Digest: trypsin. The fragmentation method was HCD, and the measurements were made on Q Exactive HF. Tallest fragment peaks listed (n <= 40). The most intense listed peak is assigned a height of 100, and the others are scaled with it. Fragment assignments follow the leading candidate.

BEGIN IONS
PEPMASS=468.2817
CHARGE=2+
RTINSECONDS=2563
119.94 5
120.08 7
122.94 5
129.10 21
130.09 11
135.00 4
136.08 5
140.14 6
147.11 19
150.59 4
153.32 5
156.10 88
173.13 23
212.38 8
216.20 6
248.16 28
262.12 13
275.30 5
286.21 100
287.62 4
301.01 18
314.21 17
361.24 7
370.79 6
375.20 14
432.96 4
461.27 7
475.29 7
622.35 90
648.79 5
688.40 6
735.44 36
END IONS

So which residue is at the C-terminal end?
The residue is lysine (K).

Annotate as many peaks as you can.
y1 +K = 147.11, y2 +T = 248.16, y3 +L = 361.24, y4 +N = 475.29, y5 +F = 622.35, y6 +L = 735.44, b2 +K(+72.02)L = 314.21, b3 +F = 461.27, b5 +NL = 688.40, y1-H2O = 129.10, y1-NH3 = 130.09, a1 = 173.13, a2 = 286.21, int. FN = 262.12, int. LFN = 375.20, Imm-F = 120.08

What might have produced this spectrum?
K(+72.02)LFNLTK (fairly high, 90%)

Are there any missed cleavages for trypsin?
Zero.

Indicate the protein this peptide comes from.
40S ribosomal protein S6 (LOC113210896, A0A6J1SZV4, Frankliniella occidentalis), residues 143 to 149 (shared; other genes: 1).

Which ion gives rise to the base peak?
You are looking at a2 at m/z 286.21, which corresponds to the first 2 residues (KL), charge 1+, minus CO.